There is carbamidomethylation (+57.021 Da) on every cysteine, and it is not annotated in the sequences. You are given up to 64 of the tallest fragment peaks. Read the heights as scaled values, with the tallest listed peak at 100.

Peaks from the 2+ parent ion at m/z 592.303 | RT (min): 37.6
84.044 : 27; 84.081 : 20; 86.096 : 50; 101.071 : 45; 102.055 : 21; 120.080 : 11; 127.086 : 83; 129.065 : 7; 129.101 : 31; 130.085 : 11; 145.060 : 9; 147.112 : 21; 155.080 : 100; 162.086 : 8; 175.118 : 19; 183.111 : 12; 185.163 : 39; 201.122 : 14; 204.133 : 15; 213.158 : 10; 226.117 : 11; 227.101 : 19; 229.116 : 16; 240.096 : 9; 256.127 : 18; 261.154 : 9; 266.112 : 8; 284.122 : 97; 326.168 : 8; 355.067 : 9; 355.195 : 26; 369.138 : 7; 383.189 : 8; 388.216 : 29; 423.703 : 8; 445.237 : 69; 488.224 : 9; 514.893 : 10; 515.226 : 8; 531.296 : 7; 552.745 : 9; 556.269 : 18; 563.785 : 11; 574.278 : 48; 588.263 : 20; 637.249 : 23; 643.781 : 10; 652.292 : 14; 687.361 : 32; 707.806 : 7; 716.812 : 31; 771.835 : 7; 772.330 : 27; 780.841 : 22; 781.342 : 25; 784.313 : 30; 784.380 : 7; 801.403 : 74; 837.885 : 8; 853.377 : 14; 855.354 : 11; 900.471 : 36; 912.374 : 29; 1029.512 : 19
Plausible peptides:
1. GPEVNIEGPSGK: 99%
Formula: C50H82N14O19
Backbone bonds with an ion: 10 of 11
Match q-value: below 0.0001
Taxon: Sparus aurata
Order not shown by the fragments: P9-S10
Peak annotations:
147.112  y(1) +K
204.133  y(2) +G
388.216  y(4) +PS
445.237  y(5) +G
574.278  y(6) +E
687.361  y(7) +I
801.403  y(8) +N
900.471  y(9) +V
1029.512  y(10) +E
563.785  y(11)(2+) +P
155.080  b(2) +GP
284.122  b(3) +E
383.189  b(4) +V
129.101  y(1)-H2O
130.085  y(1)-NH3
556.269  y(6)-H2O
784.380  y(8)-NH3
266.112  b(3)-H2O
127.086  a(2)
256.127  a(3)
355.195  a(4)
145.060  internal-SG
201.122  internal-EV-CO
227.101  internal-PE
229.116  internal-EV
326.168  internal-PEV
84.044  Imm-E-H2O
84.081  Imm-K-NH3
86.096  Imm-L/I
102.055  Imm-E

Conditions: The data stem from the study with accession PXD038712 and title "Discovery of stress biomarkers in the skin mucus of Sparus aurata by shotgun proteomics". Biological source: Sparus aurata. Conditions of this sample: material: skin mucus; treatment: repeated net-handling. Digestion of the proteins employed trypsin. The instrument was Q Exactive.